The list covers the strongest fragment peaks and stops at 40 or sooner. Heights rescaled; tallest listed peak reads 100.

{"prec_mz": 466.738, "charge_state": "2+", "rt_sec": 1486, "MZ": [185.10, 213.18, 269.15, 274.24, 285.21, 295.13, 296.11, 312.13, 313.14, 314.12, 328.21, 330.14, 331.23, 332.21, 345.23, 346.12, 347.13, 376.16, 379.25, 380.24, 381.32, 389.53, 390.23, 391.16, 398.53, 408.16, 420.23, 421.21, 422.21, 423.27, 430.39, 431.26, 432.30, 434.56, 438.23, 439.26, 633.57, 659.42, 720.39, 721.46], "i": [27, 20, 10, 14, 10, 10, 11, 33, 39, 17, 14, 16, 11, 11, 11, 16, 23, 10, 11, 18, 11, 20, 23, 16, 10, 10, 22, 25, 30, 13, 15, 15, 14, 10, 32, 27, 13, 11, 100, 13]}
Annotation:
| m/z | ion |
|---|---|
| 274.24 | y2 |
| 720.39 | y6 |
| 213.18 | b2 |
| 328.21 | b3 |
| 659.42 | b6 |
| 721.46 | y6 isotope |
Suggested sequence: IVDTDDVR - 0.90
Molecular formula: C38H65N11O16; Explained intensity: 22%; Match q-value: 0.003; Order not shown by the fragments: I1-V2, T4-D6, V7-R8

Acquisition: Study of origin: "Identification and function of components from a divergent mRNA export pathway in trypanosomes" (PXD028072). This sample is of Trypanosoma cruzi Dm28c origin. The sample: strain: Dm28c; genotype: wild type. Digestion protease: trypsin. Acquisition instrument: LTQ Orbitrap XL ETD. Low-resolution MS/MS; allow 0.5 m/z on fragment masses.